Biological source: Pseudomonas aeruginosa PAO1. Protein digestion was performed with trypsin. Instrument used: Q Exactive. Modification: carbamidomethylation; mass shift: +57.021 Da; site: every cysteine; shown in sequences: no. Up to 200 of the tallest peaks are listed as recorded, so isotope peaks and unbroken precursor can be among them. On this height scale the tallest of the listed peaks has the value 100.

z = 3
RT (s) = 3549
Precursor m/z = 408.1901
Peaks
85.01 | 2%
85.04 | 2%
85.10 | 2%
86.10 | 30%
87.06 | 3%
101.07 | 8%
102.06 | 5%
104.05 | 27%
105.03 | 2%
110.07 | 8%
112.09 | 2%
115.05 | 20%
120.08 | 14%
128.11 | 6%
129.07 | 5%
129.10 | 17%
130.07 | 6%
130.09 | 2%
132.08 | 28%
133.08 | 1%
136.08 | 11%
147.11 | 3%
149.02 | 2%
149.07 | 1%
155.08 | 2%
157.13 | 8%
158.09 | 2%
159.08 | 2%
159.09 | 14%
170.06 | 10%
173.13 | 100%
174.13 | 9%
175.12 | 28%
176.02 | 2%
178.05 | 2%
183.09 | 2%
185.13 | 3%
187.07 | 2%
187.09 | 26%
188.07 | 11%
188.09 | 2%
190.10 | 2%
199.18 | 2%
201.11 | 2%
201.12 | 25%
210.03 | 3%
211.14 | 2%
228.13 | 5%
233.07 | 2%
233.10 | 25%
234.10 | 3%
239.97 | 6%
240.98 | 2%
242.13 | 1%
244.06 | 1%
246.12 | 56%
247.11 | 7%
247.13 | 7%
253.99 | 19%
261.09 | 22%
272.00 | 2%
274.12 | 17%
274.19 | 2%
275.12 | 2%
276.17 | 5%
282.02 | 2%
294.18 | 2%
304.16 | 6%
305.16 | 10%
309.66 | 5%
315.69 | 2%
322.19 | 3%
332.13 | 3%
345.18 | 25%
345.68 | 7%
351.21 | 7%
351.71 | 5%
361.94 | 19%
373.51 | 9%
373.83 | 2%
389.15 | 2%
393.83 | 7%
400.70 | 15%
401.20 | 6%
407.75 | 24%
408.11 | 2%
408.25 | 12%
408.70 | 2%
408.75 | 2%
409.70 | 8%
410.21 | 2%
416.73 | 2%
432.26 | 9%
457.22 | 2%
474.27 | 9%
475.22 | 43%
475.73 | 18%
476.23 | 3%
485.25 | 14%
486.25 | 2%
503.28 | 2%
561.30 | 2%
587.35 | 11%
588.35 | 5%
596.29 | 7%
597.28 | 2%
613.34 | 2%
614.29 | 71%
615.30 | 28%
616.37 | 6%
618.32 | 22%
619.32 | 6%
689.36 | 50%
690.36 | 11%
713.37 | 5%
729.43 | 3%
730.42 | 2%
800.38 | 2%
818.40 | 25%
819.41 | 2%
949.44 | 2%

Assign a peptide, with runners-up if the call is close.
  SWMEAGEKER, probability 0.99

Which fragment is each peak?
175.12 is y1, 304.16 is y2, 432.26 is y3, 561.30 is y4, 618.32 is y5, 309.66 is y5(2+), 689.36 is y6, 345.18 is y6(2+), 818.40 is y7, 949.44 is y8, 475.22 is y8(2+), 274.12 is b2, 158.09 is y1-NH3, 400.70 is y7-H2O(2+), 246.12 is a2, 332.13 is internal-MEA, 389.15 is internal-MEAG, 102.06 is E immonium, 104.05 is M immonium, 112.09 is R-NH3 immonium, 159.09 is W immonium, 247.13 is a2 M+1, 275.12 is b2 M+1, 345.68 is y6(2+) M+1, 401.20 is y7-H2O(2+) M+1, 475.73 is y8(2+) M+1, 476.23 is y8(2+) M+2, 619.32 is y5 M+1, 690.36 is y6 M+1, 819.41 is y7 M+1

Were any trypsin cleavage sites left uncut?
Total missed: 1 (after K8).